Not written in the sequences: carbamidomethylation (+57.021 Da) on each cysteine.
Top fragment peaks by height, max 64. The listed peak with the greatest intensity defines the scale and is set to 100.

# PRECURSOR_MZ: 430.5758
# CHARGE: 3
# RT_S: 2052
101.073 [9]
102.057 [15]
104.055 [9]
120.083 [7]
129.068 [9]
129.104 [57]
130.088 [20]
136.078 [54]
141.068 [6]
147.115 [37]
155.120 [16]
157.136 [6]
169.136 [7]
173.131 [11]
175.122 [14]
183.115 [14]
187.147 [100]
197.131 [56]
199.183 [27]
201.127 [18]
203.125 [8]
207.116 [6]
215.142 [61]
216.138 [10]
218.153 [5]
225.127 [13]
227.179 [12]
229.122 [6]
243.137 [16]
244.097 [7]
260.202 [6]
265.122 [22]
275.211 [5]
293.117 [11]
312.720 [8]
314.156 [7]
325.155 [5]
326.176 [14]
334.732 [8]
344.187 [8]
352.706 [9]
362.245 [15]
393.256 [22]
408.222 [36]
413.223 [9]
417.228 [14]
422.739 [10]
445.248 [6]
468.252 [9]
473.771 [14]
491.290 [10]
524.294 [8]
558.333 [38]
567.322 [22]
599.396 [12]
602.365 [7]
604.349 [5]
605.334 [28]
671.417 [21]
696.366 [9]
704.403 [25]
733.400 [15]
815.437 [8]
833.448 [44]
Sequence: ELTIEVNESKK, probability 0.99
Mods: none | Elemental formula: C55H96N14O21 | Calculated mass: 1288.6874 Da | Precursor mass error: +14.0 ppm | Share of listed intensity explained: 41% | Bonds covered: 9 of 10 | Protein's organism: Carnobacterium divergens | Precursor neutral mass: 1288.706 Da
Peak labels: [(102.057, "a1"), (129.104, "y1-H2O"), (130.088, "y1-NH3"), (147.115, "y1"), (215.142, "a2"), (225.127, "b2-H2O"), (243.137, "b2"), (275.211, "y2"), (326.176, "b3-H2O"), (344.187, "b3"), (352.706, "y6++"), (362.245, "y3"), (408.222, "y7-H2O++"), (417.228, "y7++"), (473.771, "y8++"), (491.290, "y4"), (524.294, "y9++"), (605.334, "y5"), (704.403, "y6"), (815.437, "y7-H2O"), (833.448, "y7")]

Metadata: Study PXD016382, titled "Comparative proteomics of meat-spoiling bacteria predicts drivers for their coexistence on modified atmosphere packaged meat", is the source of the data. Experimental condition: material: bacterial cells; medium: meat simulation medium; time: exponential growth phase. Enzyme used for proteolysis: trypsin. Instrument: Q Exactive HF-X; fragmentation: HCD.